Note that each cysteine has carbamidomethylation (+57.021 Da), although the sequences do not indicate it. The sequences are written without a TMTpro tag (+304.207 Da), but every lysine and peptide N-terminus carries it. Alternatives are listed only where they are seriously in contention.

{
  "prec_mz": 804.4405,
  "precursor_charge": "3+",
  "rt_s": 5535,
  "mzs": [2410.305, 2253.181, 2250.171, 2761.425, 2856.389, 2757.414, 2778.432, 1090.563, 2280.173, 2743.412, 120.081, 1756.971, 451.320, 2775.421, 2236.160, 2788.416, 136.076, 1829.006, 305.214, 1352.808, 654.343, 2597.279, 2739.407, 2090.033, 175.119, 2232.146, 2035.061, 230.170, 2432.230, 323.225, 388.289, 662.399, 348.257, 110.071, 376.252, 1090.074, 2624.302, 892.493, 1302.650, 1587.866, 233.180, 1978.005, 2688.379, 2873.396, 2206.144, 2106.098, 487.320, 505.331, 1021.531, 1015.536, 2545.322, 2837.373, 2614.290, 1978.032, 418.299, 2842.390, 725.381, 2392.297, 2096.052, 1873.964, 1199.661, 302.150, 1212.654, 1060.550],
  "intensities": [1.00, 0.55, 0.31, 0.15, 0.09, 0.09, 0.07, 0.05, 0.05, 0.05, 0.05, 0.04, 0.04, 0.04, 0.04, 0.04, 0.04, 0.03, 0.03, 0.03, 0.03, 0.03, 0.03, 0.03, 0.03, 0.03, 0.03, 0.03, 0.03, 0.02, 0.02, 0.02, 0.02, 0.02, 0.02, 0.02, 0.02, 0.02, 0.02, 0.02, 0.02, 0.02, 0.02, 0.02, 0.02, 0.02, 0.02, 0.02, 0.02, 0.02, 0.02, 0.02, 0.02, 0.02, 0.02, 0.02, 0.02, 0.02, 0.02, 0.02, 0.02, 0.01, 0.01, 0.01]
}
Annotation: 120.081 Imm-F; 451.320 y1; 136.076 Imm-Y; 305.214 cleaved tag; 654.343 b3; 348.257 a1; 376.252 b1; 1587.866 y12; 1015.536 y7; 725.381 b4; 1873.964 b15; 1199.661 y9; 1212.654 b8
Possible sequences:
1. AYDAVQLFALTGPAESK with a sodium ion in place of a proton (+21.982 Da) (unlocalised) (40%)
2. another sequence or form (60%)
Precursor neutral mass: 2410.300 Da

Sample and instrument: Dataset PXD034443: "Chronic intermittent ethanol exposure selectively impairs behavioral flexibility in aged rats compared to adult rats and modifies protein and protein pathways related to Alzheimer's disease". Species sampled: Rattus norvegicus. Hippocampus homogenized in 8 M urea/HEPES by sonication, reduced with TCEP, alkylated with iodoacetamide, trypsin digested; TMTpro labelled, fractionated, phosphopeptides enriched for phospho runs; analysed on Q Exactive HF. Sample details: material: hippocampus; time: aged (70 weeks old at start); tmt mix: ethanol gavage and water gavage rats; fraction: 10. Digestion: trypsin. Acquisition was done on Q Exactive HF.